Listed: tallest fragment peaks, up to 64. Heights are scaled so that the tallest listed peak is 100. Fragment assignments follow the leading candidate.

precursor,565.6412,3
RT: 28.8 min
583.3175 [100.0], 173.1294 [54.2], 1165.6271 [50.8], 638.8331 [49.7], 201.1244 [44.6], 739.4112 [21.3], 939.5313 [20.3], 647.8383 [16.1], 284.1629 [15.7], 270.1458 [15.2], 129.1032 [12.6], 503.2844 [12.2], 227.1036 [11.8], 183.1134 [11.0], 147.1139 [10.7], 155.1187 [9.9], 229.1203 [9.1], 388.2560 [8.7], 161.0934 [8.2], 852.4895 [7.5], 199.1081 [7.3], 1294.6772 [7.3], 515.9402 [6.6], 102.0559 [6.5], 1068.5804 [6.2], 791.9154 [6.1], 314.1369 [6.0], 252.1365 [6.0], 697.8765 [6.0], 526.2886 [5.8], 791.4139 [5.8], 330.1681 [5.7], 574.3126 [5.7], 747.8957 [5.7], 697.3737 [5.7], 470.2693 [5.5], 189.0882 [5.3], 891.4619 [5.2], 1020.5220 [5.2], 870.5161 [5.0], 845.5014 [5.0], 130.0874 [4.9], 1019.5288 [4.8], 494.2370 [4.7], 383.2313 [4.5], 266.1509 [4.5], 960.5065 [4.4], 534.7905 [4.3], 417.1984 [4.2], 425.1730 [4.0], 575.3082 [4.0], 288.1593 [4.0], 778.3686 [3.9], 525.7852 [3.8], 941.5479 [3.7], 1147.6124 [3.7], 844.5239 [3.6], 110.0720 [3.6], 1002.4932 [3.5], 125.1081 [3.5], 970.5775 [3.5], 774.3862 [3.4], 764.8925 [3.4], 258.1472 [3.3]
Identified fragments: imm E 102.0559 | imm H 110.0720 | y1-18 129.1032 | y1-17 130.0874 | y1 147.1139 | int(ST-28) 161.0934 | a2 173.1294 | b2-18 183.1134 | int(ST) 189.0882 | int(EP-28) 199.1081 | b2 201.1244 | int(EP) 227.1036 | int(VE) 229.1203 | y2-17 258.1472 | int(STV-18) 270.1458 | b3-18 284.1629 | int(STV) 288.1593 | int(PES) 314.1369 | int(TVE) 330.1681 | b4-18 383.2313 | y3 388.2560 | int(STVE) 417.1984 | y8(2+) 470.2693 | int(HDLQ) 494.2370 | y4 503.2844 | y9-18(2+) 525.7852 | int(PESLV) 526.2886 | y9(2+) 534.7905 | y10-18(2+) 574.3126 | y10(2+) 583.3175 | y11-18(2+) 638.8331 | y11(2+) 647.8383 | y12(2+) 697.3737 | y12(2+) 13C 697.8765 | y6 739.4112 | y13(2+) 747.8957 | y14(2+) 791.4139 | y14(2+) 13C 791.9154 | y8 939.5313 | y9 1068.5804 | y10-18 1147.6124 | y10 1165.6271 | y11 1294.6772
ID: LSTVEPESLVHDLQK
Chance of being right: 99%
PTMs: none
Chemical formula: C74H123N19O26
Share of listed intensity explained: 86%
Neutral mass: 1693.902 Da
Residues the ladder does not order: S8-L9, V10-H11, L13-Q14

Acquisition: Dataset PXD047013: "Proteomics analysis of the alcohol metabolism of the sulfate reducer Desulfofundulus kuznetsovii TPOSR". Organism: Desulfofundulus sp. TPOSR. Experimental condition: strain: TPOSR (DSM 110707); genome: GCF_011393055.1; material: cells; treatment: methanol (20 mM) as electron donor; time: mid-exponential phase. The peptides result from digestion with trypsin. Fragmentation was carried out by HCD, with Orbitrap Exploris 480 as the instrument.